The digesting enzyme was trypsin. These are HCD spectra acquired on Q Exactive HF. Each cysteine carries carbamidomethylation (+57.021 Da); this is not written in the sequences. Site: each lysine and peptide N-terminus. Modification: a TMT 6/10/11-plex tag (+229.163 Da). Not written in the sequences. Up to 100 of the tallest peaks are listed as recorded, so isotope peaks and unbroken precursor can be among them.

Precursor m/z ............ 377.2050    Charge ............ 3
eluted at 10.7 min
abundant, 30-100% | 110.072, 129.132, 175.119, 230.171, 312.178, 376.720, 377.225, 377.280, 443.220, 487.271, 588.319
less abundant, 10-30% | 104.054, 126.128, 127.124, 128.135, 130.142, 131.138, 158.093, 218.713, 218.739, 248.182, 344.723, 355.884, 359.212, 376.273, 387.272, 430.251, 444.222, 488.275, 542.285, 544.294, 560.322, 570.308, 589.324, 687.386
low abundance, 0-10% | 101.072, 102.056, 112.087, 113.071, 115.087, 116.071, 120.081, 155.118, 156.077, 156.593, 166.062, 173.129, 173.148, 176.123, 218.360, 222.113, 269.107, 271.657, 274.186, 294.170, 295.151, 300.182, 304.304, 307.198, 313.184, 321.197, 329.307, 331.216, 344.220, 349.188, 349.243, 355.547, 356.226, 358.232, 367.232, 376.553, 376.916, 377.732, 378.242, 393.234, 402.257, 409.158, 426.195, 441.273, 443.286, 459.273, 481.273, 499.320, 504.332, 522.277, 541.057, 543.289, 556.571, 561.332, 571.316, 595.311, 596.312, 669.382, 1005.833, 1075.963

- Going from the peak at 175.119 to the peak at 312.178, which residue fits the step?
  Peak-to-peak difference 137.059; matches histidine (H), residue mass 137.059.

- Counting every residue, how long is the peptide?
  Its length is 8 residues.

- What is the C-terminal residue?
  Arginine, R.

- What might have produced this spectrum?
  {"EAGTVMHR": "99%"}

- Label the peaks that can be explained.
  * 175.119 = y1
* 312.178 = y2
* 156.593 = y2(2+)
* 443.220 = y3
* 222.113 = y3(2+)
* 542.285 = y4
* 359.212 = b1
* 430.251 = b2
* 487.271 = b3
* 588.319 = b4
* 687.386 = b5
* 158.093 = y1-NH3
* 294.170 = y2-H2O
* 295.151 = y2-NH3
* 426.195 = y3-NH3
* 570.308 = b4-H2O
* 669.382 = b5-H2O
* 331.216 = a1
* 402.257 = a2
* 459.273 = a3
* 560.322 = a4
* 269.107 = internal MH
* 102.056 = imm E
* 104.054 = imm M
* 110.072 = imm H
* 112.087 = imm R-NH3
* 230.171 = whole tag
* 126.128 = tag reporter
* 127.124 = tag reporter
* 128.135 = tag reporter
* 129.132 = tag reporter
* 130.142 = tag reporter
* 131.138 = tag reporter
* 176.123 = y1 isotope
* 313.184 = y2 isotope
* 444.222 = y3 isotope
* 488.275 = b3 isotope
* 543.289 = y4 isotope
* 571.316 = b4-H2O isotope
* 589.324 = b4 isotope

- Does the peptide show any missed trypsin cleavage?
  No site was missed.